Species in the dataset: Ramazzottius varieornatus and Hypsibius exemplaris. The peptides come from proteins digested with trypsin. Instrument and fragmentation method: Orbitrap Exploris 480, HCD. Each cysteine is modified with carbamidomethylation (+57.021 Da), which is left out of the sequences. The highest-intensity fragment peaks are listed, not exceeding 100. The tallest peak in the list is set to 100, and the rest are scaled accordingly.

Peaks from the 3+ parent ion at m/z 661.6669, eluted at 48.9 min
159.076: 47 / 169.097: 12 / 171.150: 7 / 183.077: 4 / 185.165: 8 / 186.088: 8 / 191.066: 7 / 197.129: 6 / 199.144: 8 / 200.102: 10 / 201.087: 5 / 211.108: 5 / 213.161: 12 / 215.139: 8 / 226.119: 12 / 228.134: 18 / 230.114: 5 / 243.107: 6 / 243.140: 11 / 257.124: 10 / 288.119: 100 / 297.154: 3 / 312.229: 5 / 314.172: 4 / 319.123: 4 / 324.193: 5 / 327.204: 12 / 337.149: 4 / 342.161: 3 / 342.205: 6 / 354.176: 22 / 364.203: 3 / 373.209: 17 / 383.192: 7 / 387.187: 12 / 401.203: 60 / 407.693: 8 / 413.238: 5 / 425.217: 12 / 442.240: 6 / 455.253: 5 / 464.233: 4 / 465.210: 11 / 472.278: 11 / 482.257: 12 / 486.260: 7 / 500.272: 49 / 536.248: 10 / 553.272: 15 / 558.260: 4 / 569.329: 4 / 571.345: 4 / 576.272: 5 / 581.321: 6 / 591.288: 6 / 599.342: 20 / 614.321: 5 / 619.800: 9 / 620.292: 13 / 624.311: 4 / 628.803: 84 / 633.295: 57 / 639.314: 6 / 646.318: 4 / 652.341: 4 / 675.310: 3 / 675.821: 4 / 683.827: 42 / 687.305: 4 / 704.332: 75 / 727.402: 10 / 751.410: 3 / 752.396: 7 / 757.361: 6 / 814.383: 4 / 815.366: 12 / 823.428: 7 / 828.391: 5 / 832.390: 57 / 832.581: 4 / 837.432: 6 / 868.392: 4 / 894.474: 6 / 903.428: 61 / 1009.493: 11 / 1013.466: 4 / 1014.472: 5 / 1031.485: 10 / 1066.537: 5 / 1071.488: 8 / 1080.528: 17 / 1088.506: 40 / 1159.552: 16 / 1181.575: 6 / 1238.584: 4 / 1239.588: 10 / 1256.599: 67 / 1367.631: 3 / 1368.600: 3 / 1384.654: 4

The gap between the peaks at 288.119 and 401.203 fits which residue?
Subtraction gives 113.084, which matches the residue mass of leucine or isoleucine (L/I) (113.084).

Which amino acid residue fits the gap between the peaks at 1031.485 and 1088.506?
Delta = 57.021; match: glycine (G) (residue mass 57.021).

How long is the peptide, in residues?
The peptide is 20 residues long.

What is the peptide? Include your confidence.
SAEIVVQPAGQAQAGRTQDG
P(correct): 99%

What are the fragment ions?
159.076 (b2); 169.097 (internal PA); 171.150 (internal VV-CO); 183.077 (internal AE-H2O); 185.165 (internal IV-CO); 186.088 (internal GQ); 191.066 (y2); 199.144 (internal VV); 200.102 (internal QA); 201.087 (internal AE); 213.161 (internal IV); 226.119 (internal QP); 228.134 (internal VQ); 230.114 (internal TQ); 257.124 (internal AGQ); 288.119 (b3); 297.154 (internal QPA); 312.229 (internal IVV); 314.172 (internal AEI); 319.123 (y3); 324.193 (internal EIV-H2O); 327.204 (internal VVQ); 342.205 (internal EIV); 354.176 (internal QPAG); 373.209 (a4); 383.192 (b4-H2O); 401.203 (b4); 407.693 (y8-H2O++); 413.238 (internal AEIV); 425.217 (internal PAGQA); 472.278 (a5); 482.257 (b5-H2O); 500.272 (b5); 536.248 (y11-NH3++); 553.272 (internal PAGQAQ); 558.260 (y5-H2O); 571.345 (a6); 576.272 (y5); 599.342 (b6); 619.800 (y13-H2O++); 620.292 (y13-NH3++); 628.803 (y13++); 633.295 (y6); 683.827 (y14-H2O++); 687.305 (y7-NH3); 704.332 (y7); 727.402 (b7); 814.383 (y8-H2O); 815.366 (y8-NH3); 832.390 (y8); 903.428 (y9); 1031.485 (y10); 1071.488 (y11-NH3); 1088.506 (y11); 1159.552 (y12); 1238.584 (y13-H2O); 1256.599 (y13); 1367.631 (y14-NH3); 1384.654 (y14)

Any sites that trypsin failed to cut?
1, on the C-terminal side of R16.

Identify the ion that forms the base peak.
The ion b3 gives the peak at m/z 288.119; it corresponds to the first 3 residues (SAE), charge 1+.

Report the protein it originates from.
Chitin-binding type-2 domain-containing protein (RvY_07189-1, A0A1D1V9R7, Ramazzottius varieornatus), residues 212 to 231.

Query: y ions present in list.
y2, y3, y5, y6, y7, y8, y9, y10, y11, y12, y13 and y14.